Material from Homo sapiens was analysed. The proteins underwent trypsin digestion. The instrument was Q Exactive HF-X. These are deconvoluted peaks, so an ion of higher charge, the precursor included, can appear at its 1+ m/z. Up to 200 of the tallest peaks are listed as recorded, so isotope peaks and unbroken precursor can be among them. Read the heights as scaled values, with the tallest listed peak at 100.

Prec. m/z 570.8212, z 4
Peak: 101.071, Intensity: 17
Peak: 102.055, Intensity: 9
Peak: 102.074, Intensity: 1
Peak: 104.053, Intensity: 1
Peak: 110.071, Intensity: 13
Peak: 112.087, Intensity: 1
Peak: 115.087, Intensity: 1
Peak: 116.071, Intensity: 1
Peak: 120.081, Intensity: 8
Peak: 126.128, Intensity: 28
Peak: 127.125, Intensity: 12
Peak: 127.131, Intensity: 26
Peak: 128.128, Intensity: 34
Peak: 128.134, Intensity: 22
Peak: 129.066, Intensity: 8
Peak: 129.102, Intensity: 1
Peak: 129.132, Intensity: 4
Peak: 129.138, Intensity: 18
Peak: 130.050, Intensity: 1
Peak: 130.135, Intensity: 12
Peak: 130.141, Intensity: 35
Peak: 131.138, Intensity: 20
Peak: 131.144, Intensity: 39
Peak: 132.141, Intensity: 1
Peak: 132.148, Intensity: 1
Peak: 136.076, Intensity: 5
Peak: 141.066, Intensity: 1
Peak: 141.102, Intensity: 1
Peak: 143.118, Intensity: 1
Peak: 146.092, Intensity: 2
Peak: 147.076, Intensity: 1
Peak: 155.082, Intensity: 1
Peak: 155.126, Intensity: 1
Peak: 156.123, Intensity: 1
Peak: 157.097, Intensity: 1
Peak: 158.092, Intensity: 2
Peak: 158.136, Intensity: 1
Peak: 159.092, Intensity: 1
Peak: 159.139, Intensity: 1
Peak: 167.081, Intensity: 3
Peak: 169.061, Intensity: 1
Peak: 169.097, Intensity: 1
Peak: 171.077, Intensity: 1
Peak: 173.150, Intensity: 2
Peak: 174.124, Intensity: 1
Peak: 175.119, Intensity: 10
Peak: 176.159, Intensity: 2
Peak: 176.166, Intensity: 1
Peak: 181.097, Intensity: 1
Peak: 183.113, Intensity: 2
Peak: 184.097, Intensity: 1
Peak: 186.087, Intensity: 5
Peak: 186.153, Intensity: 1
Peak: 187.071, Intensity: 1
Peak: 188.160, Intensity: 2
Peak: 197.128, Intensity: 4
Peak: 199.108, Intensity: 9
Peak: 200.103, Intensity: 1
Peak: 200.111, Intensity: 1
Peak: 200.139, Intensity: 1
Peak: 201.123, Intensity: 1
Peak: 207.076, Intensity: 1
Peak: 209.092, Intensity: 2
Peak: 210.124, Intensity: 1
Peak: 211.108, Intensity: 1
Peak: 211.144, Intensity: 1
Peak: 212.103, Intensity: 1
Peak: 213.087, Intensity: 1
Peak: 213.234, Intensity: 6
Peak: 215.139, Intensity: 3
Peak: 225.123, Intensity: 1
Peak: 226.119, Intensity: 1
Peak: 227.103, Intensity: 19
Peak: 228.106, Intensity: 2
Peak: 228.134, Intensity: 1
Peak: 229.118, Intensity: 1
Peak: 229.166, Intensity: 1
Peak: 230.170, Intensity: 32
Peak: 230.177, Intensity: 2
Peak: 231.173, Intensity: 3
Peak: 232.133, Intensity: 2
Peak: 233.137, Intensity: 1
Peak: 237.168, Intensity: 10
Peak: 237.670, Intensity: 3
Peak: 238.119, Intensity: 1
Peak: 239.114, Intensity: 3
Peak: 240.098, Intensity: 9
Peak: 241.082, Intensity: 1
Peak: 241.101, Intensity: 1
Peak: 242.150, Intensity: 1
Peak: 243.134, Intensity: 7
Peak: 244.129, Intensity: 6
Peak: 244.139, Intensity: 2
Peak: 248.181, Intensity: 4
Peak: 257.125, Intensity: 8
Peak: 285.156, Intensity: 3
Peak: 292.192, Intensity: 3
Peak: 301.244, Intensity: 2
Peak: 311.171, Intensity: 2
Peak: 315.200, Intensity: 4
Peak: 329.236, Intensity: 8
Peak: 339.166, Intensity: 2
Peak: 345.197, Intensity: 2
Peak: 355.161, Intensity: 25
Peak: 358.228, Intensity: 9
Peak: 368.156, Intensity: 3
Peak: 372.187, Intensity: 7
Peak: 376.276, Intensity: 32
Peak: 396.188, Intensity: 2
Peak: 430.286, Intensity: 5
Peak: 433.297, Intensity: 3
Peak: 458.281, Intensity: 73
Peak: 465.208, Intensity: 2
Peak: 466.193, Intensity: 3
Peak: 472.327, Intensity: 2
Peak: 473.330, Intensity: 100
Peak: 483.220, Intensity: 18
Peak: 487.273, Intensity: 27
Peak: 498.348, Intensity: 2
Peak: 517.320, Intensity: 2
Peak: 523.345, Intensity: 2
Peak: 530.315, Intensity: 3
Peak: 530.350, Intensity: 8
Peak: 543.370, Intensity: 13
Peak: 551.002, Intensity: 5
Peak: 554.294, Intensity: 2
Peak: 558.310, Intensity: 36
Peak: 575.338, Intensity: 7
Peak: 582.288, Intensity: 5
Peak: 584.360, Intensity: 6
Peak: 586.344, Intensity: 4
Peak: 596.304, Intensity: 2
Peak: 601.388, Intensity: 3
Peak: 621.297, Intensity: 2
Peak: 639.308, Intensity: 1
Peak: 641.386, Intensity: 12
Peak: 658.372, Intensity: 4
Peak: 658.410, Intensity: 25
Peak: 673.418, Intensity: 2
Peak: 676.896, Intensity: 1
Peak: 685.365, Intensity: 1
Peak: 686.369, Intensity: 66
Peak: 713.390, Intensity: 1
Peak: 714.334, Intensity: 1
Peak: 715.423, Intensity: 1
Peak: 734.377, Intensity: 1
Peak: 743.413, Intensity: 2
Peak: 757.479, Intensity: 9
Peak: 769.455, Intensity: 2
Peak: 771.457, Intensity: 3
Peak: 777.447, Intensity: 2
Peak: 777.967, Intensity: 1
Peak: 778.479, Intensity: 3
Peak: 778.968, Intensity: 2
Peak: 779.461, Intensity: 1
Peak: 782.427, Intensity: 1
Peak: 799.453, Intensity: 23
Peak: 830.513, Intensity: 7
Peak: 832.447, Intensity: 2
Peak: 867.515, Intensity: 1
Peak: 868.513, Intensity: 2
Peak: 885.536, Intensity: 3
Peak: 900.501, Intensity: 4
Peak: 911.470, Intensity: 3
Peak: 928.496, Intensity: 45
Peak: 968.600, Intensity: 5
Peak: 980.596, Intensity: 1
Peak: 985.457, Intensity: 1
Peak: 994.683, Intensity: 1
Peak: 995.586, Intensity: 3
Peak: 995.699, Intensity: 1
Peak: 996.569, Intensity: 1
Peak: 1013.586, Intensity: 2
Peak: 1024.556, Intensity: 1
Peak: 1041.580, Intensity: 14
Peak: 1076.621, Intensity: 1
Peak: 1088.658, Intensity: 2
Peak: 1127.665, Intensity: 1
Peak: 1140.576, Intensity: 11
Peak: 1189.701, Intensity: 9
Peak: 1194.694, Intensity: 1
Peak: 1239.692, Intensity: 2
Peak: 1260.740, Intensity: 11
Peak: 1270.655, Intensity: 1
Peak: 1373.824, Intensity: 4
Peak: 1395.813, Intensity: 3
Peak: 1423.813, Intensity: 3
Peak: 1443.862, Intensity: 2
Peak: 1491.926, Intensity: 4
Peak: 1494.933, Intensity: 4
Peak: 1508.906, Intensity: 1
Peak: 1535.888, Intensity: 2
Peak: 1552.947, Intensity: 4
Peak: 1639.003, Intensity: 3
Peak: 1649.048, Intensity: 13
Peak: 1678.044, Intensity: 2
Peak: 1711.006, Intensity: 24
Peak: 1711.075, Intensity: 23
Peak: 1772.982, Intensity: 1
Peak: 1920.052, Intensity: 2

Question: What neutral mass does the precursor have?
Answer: 2279.256 Da, found by subtracting 1.00728 from the m/z and multiplying the difference by 4.

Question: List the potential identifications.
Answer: (tmt)-QEAQLELPEQQVGQPK(tmt)
ID confidence: very strong

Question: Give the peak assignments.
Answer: 101.071 is imm Q; 102.055 is imm E; 102.074 is imm Q M+1; 126.128 is reporter ion; 127.125 is reporter ion; 127.131 is reporter ion; 128.128 is reporter ion; 128.134 is reporter ion; 129.102 is int VG-CO; 129.132 is reporter ion; 129.138 is reporter ion; 130.135 is reporter ion; 130.141 is reporter ion; 131.138 is reporter ion; 131.144 is reporter ion; 132.141 is reporter ion M+1; 132.148 is reporter ion M+1; 157.097 is int VG; 158.092 is int GQ-CO; 186.087 is int GQ; 199.108 is int PE-CO; 200.103 is int AQ; 200.111 is int PE-CO M+1; 200.139 is int QV-CO; 209.092 is int PE-H2O; 211.144 is int LP; 215.139 is int LE-CO; 225.123 is int LE-H2O; 226.119 is int QP; 227.103 is int PE; 228.106 is int PE M+1; 228.134 is int QV; 230.170 is whole tag; 231.173 is whole tag M+1; 237.168 is y2(2+); 237.670 is y2(2+) M+1; 242.150 is int QL; 243.134 is int LE; 244.139 is int LE M+1; 257.125 is int QQ; 285.156 is int QVG; 355.161 is int PEQ; 358.228 is b1; 376.276 is y1; 473.330 is y2; 483.220 is int PEQQ; 487.273 is b2; 530.315 is a3; 558.310 is b3; 582.288 is int PEQQV; 584.360 is y3-NH3; 601.388 is y3; 639.308 is int PEQQVG; 641.386 is y4-NH3; 658.372 is a4; 658.410 is y4; 676.896 is y10(2+); 686.369 is b4; 757.479 is y5; 771.457 is a5; 782.427 is b5-NH3; 799.453 is b5; 868.513 is y6-NH3; 885.536 is y6; 900.501 is a6; 911.470 is b6-NH3; 928.496 is b6; 996.569 is y7-NH3; 1013.586 is a7; 1024.556 is b7-NH3; 1041.580 is b7; 1239.692 is y9

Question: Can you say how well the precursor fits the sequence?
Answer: A theoretical m/z of 570.8205 puts the error at +1.3 ppm.